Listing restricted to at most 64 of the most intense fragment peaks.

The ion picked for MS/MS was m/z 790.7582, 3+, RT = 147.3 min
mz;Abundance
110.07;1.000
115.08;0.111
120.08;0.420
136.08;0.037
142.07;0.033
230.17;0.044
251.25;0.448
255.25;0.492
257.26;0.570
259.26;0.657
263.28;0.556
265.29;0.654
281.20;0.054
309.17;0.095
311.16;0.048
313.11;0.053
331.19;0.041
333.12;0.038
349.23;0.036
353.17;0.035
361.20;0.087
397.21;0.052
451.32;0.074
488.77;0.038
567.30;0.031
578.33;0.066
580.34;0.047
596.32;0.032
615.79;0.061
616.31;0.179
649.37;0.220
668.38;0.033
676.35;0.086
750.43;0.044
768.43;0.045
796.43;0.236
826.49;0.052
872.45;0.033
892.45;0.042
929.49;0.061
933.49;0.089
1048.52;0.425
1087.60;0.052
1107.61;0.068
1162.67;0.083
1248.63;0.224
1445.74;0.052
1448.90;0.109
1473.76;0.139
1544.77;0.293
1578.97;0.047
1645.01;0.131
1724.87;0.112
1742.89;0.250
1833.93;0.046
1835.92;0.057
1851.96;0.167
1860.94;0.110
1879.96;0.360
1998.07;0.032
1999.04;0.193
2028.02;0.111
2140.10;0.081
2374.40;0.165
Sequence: (tmtpro)-C(cam)LAFHDISPQAPTHFLVI (confidence 99%)
Modified residues: a TMTpro tag on the N-terminus and carbamidomethylation on C1; Formula: C104[13C]7H169N25[15N]2O28S; Calculated mass: 2369.2527 Da; Intensity explained: 40%; Bonds covered: 11 of 17; Measured neutral mass: 2369.253 Da; Stretches of unproven order: C1-L2, I7-S8, P9-Q10, P12-T13, F15-L16, V17-I18
Peak labels: 110.07: immonium H; 120.08: immonium F; 578.33: b2; 596.32: y11-H2O^2+; 649.37: b3; 796.43: b4; 826.49: y7; 933.49: b5; 1048.52: b6; 1248.63: b8; 1473.76: b10; 1544.77: b11; 1724.87: b13-H2O; 1742.89: b13; 1851.96: a14; 1879.96: b14; 2140.10: b16

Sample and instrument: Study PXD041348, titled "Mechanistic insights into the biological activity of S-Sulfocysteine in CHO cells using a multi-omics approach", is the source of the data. The sample is from Cricetulus griseus. Sample details: run type: fraction series; strain: CHO-K1 GS; material: cells; extract: tryptic peptides, high pH reversed-phase fraction; fraction: fraction 4. The protease used was trypsin. The experiment used timsTOF Pro as its mass spectrometer.